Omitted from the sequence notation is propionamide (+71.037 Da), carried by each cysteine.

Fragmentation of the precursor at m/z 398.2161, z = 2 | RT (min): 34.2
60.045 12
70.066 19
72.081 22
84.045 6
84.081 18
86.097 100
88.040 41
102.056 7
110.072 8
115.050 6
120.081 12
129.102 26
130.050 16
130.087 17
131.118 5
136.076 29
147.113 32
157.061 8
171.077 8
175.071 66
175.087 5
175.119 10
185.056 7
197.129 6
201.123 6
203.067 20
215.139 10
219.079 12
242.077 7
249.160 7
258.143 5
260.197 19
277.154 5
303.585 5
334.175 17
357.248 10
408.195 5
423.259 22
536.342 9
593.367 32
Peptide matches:
* DSGLYLK, probability 99%
Modified residues: none
Error: +0.3 ppm
Share of listed intensity explained: 72%
Cleavages seen: 5 of 6
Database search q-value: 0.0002
Protein: Protein VAC14 homolog (VAC14, A2VE70)
Residues: 86-92
Taxon: Bos taurus
Neutral mass: 794.418 Da
Stretches of unproven order: D1-S2
Peak identities: 60.045 is immonium S | 84.081 is immonium K-NH3 | 86.097 is immonium L/I | 88.040 is a1 | 129.102 is y1-H2O | 130.087 is y1-NH3 | 136.076 is immonium Y | 147.113 is y1 | 175.071 is a2 | 185.056 is b2-H2O | 203.067 is b2 | 242.077 is b3-H2O | 249.160 is internal-LY-CO | 258.143 is internal-SGL | 260.197 is y2 | 277.154 is internal-LY | 334.175 is internal-GLY | 423.259 is y3 | 536.342 is y4 | 593.367 is y5

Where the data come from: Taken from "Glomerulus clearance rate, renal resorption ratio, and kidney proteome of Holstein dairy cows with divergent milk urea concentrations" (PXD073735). The sample was obtained from Bos taurus. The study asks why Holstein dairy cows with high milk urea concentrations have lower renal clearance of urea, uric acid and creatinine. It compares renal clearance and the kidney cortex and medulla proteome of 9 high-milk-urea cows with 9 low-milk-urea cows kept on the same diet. Digested with trypsin. Mass spectrometer used: Q Exactive HF.